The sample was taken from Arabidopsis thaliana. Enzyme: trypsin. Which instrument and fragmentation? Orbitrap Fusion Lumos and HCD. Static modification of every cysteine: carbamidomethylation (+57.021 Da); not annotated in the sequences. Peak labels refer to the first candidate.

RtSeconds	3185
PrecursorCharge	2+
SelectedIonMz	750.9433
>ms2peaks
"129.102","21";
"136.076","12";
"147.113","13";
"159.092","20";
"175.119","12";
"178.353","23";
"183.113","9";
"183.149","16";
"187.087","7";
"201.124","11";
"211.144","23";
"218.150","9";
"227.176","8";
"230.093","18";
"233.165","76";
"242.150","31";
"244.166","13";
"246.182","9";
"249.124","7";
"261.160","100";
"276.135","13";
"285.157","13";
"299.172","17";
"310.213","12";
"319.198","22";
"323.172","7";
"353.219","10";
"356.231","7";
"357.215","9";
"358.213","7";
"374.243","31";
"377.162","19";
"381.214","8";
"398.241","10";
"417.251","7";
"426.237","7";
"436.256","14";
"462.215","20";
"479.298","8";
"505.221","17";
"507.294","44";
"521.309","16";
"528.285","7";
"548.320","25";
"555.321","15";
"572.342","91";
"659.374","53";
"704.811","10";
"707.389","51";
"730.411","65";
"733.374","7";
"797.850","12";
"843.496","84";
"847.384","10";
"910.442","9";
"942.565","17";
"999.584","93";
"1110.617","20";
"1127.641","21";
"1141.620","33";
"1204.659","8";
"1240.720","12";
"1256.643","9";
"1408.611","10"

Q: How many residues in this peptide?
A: The peptide has 15 residues.

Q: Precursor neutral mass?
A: Mass (neutral) 1499.872 Da, computed as (m/z − 1.00728) × 2.

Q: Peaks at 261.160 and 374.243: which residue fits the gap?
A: The step is 113.083; leucine or isoleucine (L/I) has residue mass 113.084 and matches it.

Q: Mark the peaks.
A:
147.113  y1
218.150  y2
319.198  y3
572.342  y6
659.374  y7
730.411  y8
843.496  y9
942.565  y10
999.584  y11
1127.641  y12
1240.720  y13
261.160  b2
374.243  b3
129.102  y1-H2O
201.124  y2-NH3
1110.617  y12-NH3
356.231  b3-H2O
233.165  a2
227.176  LL internal
242.150  LQ internal
285.157  QGV internal
299.172  LQG internal
398.241  LQGV internal
426.237  PGVTA internal

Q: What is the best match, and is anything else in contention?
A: FLLQGVIASPGVTAK (99%)

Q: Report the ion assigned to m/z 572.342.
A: m/z 572.342, ion y6, the last 6 residues (PGVTAK), charge 1+.

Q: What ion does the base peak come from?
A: What appears at m/z 261.160 is b2, namely the first 2 residues (FL), charge 1+.

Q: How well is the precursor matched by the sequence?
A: The mass error is +0.6 ppm, as the calculated m/z is 750.9429.